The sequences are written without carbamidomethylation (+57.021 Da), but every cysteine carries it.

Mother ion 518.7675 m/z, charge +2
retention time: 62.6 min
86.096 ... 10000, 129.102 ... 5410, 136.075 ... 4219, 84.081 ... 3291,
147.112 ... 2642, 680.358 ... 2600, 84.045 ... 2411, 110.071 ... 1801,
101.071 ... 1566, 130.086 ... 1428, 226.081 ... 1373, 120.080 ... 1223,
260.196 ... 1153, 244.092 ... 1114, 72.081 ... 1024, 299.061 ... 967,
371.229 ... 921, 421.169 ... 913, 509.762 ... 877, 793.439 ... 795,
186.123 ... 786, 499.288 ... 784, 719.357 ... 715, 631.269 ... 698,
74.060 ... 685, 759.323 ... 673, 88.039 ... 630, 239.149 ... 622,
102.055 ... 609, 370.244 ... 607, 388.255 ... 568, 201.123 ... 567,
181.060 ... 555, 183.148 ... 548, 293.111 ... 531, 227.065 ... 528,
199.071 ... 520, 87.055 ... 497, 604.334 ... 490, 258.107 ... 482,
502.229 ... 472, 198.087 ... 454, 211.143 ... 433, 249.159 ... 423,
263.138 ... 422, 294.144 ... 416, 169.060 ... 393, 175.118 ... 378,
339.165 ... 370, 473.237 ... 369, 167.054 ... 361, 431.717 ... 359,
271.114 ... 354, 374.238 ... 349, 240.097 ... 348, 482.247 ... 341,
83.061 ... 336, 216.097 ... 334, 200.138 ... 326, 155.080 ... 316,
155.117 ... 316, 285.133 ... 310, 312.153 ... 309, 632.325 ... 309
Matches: {"QDIYEQLK": "99%"}
Precursor mass error: -3.1 ppm | Intensity explained: 73% | Bonds covered: 5 of 7 | Protein match: PSMD1 (MEDL_53871, A0A8S3UG90) | Residues: 488-495 | Residues whose order the peaks leave open: Q1-D2, Y4-E5
Annotation:
86.096 ... 10000 imm. L/I, 129.102 ... 5410 y1-H2O, 136.075 ... 4219 imm. Y, 84.081 ... 3291 imm. K-NH3,
147.112 ... 2642 y1, 680.358 ... 2600 y5, 84.045 ... 2411 imm. E-H2O, 110.071 ... 1801 ?,
101.071 ... 1566 a1, 130.086 ... 1428 y1-NH3, 226.081 ... 1373 b2-H2O, 120.080 ... 1223 ?,
260.196 ... 1153 y2, 244.092 ... 1114 b2, 72.081 ... 1024 ?, 299.061 ... 967 ?,
371.229 ... 921 y3-NH3, 421.169 ... 913 internal YEQ, 509.762 ... 877 precursor-H2O 2+, 793.439 ... 795 y6,
186.123 ... 786 ?, 499.288 ... 784 y4-H2O, 719.357 ... 715 ?, 631.269 ... 698 b5-H2O,
74.060 ... 685 ?, 759.323 ... 673 b6-H2O, 88.039 ... 630 imm. D, 239.149 ... 622 ?,
102.055 ... 609 imm. E, 370.244 ... 607 y3-H2O, 388.255 ... 568 y3, 201.123 ... 567 ?,
181.060 ... 555 ?, 183.148 ... 548 ?, 293.111 ... 531 internal YE, 227.065 ... 528 b2-NH3,
199.071 ... 520 ?, 87.055 ... 497 ?, 604.334 ... 490 ?, 258.107 ... 482 internal EQ,
502.229 ... 472 b4-H2O, 198.087 ... 454 ?, 211.143 ... 433 ?, 249.159 ... 423 ?,
263.138 ... 422 ?, 294.144 ... 416 ?, 169.060 ... 393 ?, 175.118 ... 378 ?,
339.165 ... 370 b3-H2O, 473.237 ... 369 ?, 167.054 ... 361 ?, 431.717 ... 359 ?,
271.114 ... 354 ?, 374.238 ... 349 ?, 240.097 ... 348 internal EQ-H2O, 482.247 ... 341 ?,
83.061 ... 336 ?, 216.097 ... 334 a2, 200.138 ... 326 ?, 155.080 ... 316 ?,
155.117 ... 316 ?, 285.133 ... 310 ?, 312.153 ... 309 ?, 632.325 ... 309 ?

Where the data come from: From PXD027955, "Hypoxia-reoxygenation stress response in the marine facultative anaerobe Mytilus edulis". Origin (species): Mytilus edulis. Conditions of this sample: material: digestive gland mitochondria; extract: phosphoprotein enrichment; treatment: normoxic control. Digestion enzyme: trypsin. Analysis was carried out on Q Exactive.